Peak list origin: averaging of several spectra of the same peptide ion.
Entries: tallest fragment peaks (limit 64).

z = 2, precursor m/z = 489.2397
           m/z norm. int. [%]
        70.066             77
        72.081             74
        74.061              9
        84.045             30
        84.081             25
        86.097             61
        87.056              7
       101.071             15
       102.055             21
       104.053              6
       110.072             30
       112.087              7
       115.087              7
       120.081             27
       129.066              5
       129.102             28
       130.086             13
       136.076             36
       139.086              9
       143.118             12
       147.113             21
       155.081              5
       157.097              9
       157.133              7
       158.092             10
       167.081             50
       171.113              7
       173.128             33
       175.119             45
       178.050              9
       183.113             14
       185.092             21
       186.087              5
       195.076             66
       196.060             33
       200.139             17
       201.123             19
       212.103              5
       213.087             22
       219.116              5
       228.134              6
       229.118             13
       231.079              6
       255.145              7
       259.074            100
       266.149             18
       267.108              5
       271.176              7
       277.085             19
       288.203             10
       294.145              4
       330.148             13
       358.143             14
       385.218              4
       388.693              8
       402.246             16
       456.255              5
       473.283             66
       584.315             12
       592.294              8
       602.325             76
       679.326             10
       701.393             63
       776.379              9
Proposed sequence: EM(ox)VEANLR (confidence 0.99)
Mods: oxidation on M2 | Molecular formula: C39H68N12O15S | Theoretical neutral mass: 976.4648 Da | Explained intensity: 52% | Source protein: RNA polymerase sigma factor RpoD (rpoD, P00579)
Fragment ions: 259.074 (b2-H2O); 602.325 (y5); 72.081 (Imm-V); 473.283 (y4); 701.393 (y6); 86.097 (Imm-L/I); 175.119 (y1); 84.045 (Imm-E-H2O); 213.087 (b2-CH4SO); 102.055 (a1); 277.085 (b2); 201.123 (VE-CO internal); 200.139 (NL-CO internal); 402.246 (y3); 358.143 (b3-H2O); 229.118 (VE internal); 584.315 (y5-H2O); 158.092 (y1-NH3); 288.203 (y2); 112.087 (Imm-R-NH3); 87.056 (Imm-N); 271.176 (y2-NH3); 104.053 (Imm-M); 228.134 (NL internal); 186.087 (AN internal); 456.255 (y4-NH3); 385.218 (y3-NH3)

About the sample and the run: The biological source of the sample is Escherichia coli. Fragmentation by HCD.